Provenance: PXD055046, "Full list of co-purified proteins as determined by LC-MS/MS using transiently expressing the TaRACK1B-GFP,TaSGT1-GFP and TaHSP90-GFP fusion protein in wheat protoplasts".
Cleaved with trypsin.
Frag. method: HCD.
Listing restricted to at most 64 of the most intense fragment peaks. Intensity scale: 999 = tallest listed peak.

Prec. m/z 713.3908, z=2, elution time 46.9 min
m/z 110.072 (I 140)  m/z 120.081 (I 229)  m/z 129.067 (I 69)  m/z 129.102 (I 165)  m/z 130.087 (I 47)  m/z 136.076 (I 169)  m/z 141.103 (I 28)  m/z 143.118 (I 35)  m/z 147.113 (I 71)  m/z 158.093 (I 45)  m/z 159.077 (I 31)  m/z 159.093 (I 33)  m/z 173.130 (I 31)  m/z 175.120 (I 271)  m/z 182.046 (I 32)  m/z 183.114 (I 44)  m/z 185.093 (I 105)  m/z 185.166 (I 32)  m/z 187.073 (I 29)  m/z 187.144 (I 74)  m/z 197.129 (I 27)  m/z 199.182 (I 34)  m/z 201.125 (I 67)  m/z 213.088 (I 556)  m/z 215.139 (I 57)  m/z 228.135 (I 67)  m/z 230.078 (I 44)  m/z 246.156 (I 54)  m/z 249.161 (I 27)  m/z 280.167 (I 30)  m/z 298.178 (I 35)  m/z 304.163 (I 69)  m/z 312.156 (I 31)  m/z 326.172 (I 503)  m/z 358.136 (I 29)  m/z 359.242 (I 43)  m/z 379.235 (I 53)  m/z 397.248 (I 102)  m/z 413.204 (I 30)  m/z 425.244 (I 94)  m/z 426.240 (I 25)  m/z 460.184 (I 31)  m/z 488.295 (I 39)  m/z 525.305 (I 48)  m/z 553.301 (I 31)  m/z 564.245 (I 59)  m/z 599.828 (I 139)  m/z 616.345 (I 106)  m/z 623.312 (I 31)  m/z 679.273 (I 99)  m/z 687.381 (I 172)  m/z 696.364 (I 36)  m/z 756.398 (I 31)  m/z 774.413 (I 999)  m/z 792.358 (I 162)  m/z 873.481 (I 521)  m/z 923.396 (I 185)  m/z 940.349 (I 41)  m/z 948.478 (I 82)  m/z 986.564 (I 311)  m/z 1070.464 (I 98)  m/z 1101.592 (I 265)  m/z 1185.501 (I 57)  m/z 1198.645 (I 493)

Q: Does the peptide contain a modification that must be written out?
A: No modifications to list.

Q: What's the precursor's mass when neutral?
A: 1424.767 Da, calculated as (m/z − 1.00728) × 2.

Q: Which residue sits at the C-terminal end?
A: Arginine (R).

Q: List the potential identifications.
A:
  AGVPDLVSAQELAR (99%)

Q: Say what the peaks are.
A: 175.120 y1 | 246.156 y2 | 359.242 y3 | 616.345 y5 | 687.381 y6 | 774.413 y7 | 873.481 y8 | 986.564 y9 | 1101.592 y10 | 1198.645 y11 | 599.828 y11++ | 129.067 b2 | 228.135 b3 | 553.301 b6 | 158.093 y1-NH3 | 756.398 y7-H2O | 525.305 a6 | 159.077 internal SA | 185.093 internal PD-CO | 197.129 internal VP | 213.088 internal PD | 312.156 internal VPD | 326.172 internal PDL | 425.244 internal VPDL
Apparently also in the isolation window: GANDFMLDEMER (2+), giving 304.163 y2 | 358.136 b4 | 564.245 y4 | 679.273 y5 | 792.358 y6 | 923.396 y7 | 1070.464 y8 | 1185.501 y9